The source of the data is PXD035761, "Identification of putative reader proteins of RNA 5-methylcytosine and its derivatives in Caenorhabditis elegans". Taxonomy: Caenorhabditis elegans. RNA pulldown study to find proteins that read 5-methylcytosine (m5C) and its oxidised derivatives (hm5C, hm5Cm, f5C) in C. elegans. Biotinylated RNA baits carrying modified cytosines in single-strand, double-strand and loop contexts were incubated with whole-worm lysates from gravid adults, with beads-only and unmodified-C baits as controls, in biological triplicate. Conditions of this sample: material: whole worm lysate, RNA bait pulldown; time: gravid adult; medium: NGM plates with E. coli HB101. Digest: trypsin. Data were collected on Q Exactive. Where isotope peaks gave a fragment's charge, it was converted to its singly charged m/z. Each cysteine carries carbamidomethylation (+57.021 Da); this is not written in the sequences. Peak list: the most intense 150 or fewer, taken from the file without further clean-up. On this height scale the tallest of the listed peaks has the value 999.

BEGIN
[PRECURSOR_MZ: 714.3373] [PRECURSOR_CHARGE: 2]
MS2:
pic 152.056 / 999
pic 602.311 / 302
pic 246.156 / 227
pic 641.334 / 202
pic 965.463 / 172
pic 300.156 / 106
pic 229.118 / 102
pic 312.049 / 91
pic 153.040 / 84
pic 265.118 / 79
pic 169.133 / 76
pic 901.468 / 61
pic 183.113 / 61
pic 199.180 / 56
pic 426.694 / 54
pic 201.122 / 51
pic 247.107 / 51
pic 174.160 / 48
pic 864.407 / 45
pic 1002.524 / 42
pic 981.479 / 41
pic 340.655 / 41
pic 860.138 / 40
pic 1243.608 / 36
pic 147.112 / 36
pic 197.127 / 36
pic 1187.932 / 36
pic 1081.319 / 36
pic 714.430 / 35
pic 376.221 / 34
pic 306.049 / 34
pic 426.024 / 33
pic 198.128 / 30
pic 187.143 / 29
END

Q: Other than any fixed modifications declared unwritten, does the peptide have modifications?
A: No.

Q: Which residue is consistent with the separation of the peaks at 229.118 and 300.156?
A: Difference 71.038, in line with alanine (A) (residue mass 71.037).

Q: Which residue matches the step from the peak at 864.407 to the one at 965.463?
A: The gap comes to 101.056. The residue that fits is threonine (T), residue mass 101.048.

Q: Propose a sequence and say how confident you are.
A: LDAYTFDPETQK [0.99]

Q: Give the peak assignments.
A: 147.112: y1 | 201.122: a2 | 229.118: b2 | 300.156: b3 | 376.221: y3 | 602.311: y5 | 864.407: y7 | 965.463: y8

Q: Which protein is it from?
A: Uncharacterized protein (C35E7.3, O61773), residues 158 to 169.

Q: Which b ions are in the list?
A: b2 and b3.

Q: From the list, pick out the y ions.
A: y1, y3, y5, y7 and y8.

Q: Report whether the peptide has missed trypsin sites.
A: None present.